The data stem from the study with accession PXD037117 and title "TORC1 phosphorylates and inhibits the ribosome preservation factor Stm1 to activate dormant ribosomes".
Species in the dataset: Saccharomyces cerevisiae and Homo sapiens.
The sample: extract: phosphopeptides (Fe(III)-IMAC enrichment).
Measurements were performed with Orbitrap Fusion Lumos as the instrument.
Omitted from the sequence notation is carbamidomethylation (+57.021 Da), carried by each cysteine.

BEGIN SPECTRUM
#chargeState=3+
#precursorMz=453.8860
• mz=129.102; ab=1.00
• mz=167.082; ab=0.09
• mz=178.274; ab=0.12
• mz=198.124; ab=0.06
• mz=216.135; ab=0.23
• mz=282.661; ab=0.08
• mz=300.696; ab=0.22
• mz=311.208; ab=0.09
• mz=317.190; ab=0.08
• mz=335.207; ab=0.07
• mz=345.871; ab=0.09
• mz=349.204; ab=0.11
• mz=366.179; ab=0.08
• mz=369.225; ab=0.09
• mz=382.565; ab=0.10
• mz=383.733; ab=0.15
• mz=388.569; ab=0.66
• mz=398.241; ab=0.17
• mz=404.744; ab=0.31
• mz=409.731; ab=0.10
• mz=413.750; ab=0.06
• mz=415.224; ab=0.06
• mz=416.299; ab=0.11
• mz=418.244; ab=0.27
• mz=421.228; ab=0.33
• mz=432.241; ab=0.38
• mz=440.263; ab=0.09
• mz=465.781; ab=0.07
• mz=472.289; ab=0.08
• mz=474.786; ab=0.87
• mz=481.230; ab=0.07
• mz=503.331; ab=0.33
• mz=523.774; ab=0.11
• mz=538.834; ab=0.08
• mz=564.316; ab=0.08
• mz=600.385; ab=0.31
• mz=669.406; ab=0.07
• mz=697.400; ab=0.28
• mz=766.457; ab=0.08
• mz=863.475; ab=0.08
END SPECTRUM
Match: SKLS[Phospho]PS[Phospho]PSLRK
Confidence: near certain, 98%
Monoisotopic mass: 1358.6360 Da
Mass error: +0.1 ppm
Order taken from the database: S1-K2, L3-S6, L9-K11
What each peak is: 129.102 -> y1-H2O; 421.228 -> prec-H3PO4+++; 503.331 -> y4; 600.385 -> y5; 216.135 -> b2; 300.696 -> y5++; 398.241 -> b4-H3PO4; 383.733 -> y7-H3PO4++; 523.774 -> y9-H3PO4++; 416.299 -> y3; 311.208 -> b3-H2O; 766.457 -> y7-H3PO4; 335.207 -> y6-H3PO4++; 669.406 -> y6-H3PO4; 198.124 -> b2-H2O